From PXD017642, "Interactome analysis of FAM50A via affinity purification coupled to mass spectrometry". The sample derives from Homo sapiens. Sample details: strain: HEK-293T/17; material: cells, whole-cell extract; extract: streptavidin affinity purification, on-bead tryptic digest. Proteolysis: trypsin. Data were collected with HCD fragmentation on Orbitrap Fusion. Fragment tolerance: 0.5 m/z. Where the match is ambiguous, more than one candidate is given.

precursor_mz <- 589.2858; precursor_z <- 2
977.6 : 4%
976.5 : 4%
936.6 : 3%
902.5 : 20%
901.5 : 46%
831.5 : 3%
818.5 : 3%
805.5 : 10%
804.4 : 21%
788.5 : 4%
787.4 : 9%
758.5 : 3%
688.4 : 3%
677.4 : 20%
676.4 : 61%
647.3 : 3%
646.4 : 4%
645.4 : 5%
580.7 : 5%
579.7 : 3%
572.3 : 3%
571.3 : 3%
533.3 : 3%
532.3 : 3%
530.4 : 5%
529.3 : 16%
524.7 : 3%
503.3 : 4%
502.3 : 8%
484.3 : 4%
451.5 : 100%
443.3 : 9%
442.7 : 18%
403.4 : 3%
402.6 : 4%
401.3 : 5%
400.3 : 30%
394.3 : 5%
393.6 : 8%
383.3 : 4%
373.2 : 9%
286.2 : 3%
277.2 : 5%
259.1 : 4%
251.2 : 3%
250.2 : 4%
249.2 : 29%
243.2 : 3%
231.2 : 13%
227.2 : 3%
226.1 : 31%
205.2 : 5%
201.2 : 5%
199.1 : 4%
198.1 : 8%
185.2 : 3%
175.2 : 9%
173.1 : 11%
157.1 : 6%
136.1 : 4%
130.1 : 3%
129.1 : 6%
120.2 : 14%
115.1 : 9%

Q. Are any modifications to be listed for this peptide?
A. Modifications to report: none.

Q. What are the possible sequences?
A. {"EFPQFEPQR": "99%"}

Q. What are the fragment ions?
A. imm. F at 120.2, y1-H2O at 157.1, y1 at 175.2, a2 at 249.2, b2-H2O at 259.1, b2 at 277.2, y2-NH3 at 286.2, y3-NH3 at 383.3, y3 at 400.3, y3 isotope at 401.3, y7++ at 451.5, b4-H2O at 484.3, b4 at 502.3, y4 at 529.3, y4 isotope at 530.4, y5 at 676.4, y5 isotope at 677.4, y6-NH3 at 787.4, y6-NH3 isotope at 788.5, y6 at 804.4, y6 isotope at 805.5, y7 at 901.5, y7 isotope at 902.5

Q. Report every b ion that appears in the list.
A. b2 and b4.